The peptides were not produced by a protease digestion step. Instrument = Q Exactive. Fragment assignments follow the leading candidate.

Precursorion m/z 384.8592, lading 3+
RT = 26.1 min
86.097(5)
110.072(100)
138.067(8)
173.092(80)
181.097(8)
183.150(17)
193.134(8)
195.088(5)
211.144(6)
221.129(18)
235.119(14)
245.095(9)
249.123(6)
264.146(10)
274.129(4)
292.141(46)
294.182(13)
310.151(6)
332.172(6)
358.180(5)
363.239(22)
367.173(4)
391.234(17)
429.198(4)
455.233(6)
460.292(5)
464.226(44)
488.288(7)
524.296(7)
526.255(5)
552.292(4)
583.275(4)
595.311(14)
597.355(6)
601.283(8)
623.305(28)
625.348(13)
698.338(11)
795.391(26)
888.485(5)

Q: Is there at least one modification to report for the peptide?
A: Yes. What should be reported: oxidation on M1.

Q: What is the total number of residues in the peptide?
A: The peptide has 11 residues.

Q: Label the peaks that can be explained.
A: 173.092 is y2 +PG, 310.151 is y3 +H, 367.173 is y4 +G, 464.226 is y5 +P, 601.283 is y6 +H, 698.338 is y7 +P, 795.391 is y8 +P, 245.095 is b2 +M(+15.99)P, 358.180 is b3 +L, 455.233 is b4 +P, 292.141 is y3-H2O, 181.097 is b2-CH4SO, 294.182 is b3-CH4SO, 391.234 is b4-CH4SO, 488.288 is b5-CH4SO, 625.348 is b6-CH4SO, 183.150 is int. PL-CO, 195.088 is int. GH, 211.144 is int. PL, 235.119 is int. PH, 332.172 is int. PPH, 429.198 is int. HPGH, 526.255 is int. PHPGH, 623.305 is int. PPHPGH, 86.097 is imm. L/I, 110.072 is imm. H

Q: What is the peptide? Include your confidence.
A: M(+15.99)PLPPHPGHPG
Posterior probability: 0.99

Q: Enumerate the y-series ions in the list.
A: y2, y3, y4, y5, y6, y7 and y8.